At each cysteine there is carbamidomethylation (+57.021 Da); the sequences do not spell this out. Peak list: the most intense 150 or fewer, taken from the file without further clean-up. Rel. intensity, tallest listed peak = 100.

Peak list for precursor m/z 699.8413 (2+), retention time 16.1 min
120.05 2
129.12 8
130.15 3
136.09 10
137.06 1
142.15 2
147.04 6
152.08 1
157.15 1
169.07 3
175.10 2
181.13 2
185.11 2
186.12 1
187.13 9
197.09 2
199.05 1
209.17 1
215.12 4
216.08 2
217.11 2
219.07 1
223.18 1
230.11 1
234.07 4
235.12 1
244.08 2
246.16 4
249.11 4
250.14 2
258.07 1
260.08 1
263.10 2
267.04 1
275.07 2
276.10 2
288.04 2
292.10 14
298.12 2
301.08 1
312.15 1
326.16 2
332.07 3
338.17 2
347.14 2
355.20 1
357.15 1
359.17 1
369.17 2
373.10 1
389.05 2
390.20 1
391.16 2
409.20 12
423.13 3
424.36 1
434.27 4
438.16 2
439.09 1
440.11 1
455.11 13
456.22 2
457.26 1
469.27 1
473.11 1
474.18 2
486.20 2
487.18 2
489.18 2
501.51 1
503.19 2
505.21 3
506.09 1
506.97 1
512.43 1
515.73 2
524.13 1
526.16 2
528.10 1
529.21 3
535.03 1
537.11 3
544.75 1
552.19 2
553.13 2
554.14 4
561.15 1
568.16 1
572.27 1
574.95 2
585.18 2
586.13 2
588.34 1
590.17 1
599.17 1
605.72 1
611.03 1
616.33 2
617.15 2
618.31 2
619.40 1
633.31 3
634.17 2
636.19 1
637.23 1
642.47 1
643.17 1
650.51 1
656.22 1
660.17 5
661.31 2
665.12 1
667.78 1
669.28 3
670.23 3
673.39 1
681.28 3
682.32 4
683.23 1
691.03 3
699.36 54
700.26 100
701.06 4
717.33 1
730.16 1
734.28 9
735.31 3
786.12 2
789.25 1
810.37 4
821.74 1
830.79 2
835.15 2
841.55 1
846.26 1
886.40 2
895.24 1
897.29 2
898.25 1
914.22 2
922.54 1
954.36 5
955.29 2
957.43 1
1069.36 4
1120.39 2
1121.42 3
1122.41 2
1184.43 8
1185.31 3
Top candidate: LTDDGYTQASLSK, 99%
Modified residues: none | Elemental formula: C59H95N15O24 | Monoisotopic mass: 1397.6674 Da | Error: +0.4 ppm | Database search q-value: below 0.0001 | Source protein: Set1/Ash2 histone methyltransferase complex subunit ASH2 (ash2, Q94545) | Species: Drosophila melanogaster | Precursor neutral mass: 1397.668 Da | Residues whose order the peaks leave open: L1-T2
Matched peaks:
ion	m/z
y1	147.04
y2	234.07
y3	347.14
y4	434.27
y5	505.21
y6	633.31
y7	734.28
y8	897.29
y9	954.36
y10	1069.36
y11	1184.43
b2	215.12
b6	665.12
b2-H2O	197.09
b3-H2O	312.15
a2	187.13
a5	474.18
immonium Y	136.09
y7 isotope	735.31
y8 isotope	898.25
y9 isotope	955.29
y11 isotope	1185.31

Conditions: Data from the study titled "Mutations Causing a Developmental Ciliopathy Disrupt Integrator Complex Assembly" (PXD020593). Organisms in this study: Drosophila melanogaster and Homo sapiens. The sample: strain: S2. Proteolysis was carried out with trypsin. Mass spectrometer used: Orbitrap Fusion. Expect fragment mass errors of up to 0.5 m/z.